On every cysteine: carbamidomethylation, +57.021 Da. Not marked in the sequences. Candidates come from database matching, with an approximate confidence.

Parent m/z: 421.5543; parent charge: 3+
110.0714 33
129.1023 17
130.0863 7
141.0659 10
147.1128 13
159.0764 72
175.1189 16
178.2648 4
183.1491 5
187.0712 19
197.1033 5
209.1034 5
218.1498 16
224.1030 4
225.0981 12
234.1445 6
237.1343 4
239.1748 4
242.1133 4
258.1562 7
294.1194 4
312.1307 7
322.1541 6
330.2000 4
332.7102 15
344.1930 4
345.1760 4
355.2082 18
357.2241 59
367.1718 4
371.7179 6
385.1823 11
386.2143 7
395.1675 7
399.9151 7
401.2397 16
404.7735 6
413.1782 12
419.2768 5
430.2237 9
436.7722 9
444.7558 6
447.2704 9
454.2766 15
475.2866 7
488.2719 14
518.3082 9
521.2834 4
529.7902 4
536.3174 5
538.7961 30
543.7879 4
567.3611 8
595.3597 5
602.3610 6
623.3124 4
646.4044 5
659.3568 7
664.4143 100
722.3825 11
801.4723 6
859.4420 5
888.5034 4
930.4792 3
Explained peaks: 147.1128 y1, 218.1498 y2, 355.2082 y3, 454.2766 y4, 567.3611 y5, 664.4143 y6, 332.7102 y6^2+, 801.4723 y7, 401.2397 y7^2+, 888.5034 y8, 444.7558 y8^2+, 488.2719 y9^2+, 538.7961 y10^2+, 187.0712 b2, 129.1023 y1-H2O, 130.0863 y1-NH3, 529.7902 y10-H2O^2+, 159.0764 a2, 197.1033 internal SH-CO, 209.1034 internal HA, 225.0981 internal SH, 237.1343 internal VH, 294.1194 internal SSH-H2O, 312.1307 internal SSH, 413.1782 internal TSSH, 447.2704 internal HPIV, 518.3082 internal PIVHA, 110.0714 Imm-H
Best candidate: DATSSHPIVHAK
Probability correct: 99%
Share of listed intensity explained: 64%
Bonds covered: 10 of 11
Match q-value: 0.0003
Source protein: RHO1 GDP-GTP exchange protein 2 (ROM2, P51862)
Protein positions: 132-143
Observed mass: 1261.641 Da
Residues the ladder does not order: D1-A2

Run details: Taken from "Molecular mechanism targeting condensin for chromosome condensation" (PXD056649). The sample was obtained from Saccharomyces cerevisiae. The sample: material: recombinant full-length Sgo1 with condensin holo-complex; treatment: BS3 crosslinking; extract: gel band, GluC then trypsin digest. The digesting enzyme was trypsin. The mass spectrometer used for acquisition was Orbitrap Fusion Lumos.